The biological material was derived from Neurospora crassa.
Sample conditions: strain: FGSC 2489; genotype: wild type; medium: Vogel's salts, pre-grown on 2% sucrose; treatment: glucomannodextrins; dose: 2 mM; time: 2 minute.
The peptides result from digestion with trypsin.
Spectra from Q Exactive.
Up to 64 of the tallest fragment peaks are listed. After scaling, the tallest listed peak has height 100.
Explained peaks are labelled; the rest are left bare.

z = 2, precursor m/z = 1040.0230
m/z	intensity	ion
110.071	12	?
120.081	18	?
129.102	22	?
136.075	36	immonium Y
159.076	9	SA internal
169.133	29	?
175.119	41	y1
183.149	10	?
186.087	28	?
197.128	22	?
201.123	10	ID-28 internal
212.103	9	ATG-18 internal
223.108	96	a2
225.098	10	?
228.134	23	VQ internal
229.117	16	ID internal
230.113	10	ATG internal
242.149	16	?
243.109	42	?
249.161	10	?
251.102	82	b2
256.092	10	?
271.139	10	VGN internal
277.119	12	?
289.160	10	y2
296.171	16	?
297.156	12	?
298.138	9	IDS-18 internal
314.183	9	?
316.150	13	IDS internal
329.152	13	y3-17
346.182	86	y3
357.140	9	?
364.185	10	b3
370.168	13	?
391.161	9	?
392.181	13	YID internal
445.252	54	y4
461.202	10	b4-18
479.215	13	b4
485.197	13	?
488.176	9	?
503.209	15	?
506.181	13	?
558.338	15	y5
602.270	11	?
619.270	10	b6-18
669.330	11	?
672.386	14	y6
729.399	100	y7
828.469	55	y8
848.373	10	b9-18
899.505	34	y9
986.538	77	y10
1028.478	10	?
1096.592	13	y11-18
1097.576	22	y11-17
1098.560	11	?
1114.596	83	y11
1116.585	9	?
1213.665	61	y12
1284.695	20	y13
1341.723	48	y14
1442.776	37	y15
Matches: {"SYIDSATGAVQSAVGNIVGNR": "99%"}
Calculated monoisotopic mass: 2078.0392 Da
Mass error: -3.7 ppm
Share of listed intensity explained: 74%
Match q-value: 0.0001
Source protein: CsbD-like domain-containing protein (NCU04635, Q1K6H8)
Position in protein: 11-31
Organism: Neurospora crassa
Neutral mass: 2078.031 Da
Order taken from the database: S1-Y2, S5-A6